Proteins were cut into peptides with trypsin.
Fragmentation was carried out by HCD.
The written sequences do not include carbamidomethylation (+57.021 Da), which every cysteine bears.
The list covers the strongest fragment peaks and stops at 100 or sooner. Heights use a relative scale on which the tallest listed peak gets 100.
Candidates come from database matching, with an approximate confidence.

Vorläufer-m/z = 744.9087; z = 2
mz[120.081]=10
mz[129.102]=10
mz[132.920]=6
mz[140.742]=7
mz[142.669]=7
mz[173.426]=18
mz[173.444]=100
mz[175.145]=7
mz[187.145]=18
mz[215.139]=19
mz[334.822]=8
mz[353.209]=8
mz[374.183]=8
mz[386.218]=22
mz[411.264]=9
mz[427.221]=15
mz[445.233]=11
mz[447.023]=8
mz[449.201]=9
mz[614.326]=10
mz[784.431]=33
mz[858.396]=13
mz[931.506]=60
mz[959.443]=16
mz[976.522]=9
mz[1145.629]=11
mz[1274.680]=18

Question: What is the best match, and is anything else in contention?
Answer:
  TLETIFGIIDNPR	confident

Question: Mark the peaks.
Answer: imm(F) = 120.081 | a2 = 187.145 | b2 = 215.139 | y3 = 386.218 | b4-H2O = 427.221 | b4 = 445.233 | y5 = 614.326 | y7 = 784.431 | y8 = 931.506 | y10 = 1145.629 | y11 = 1274.680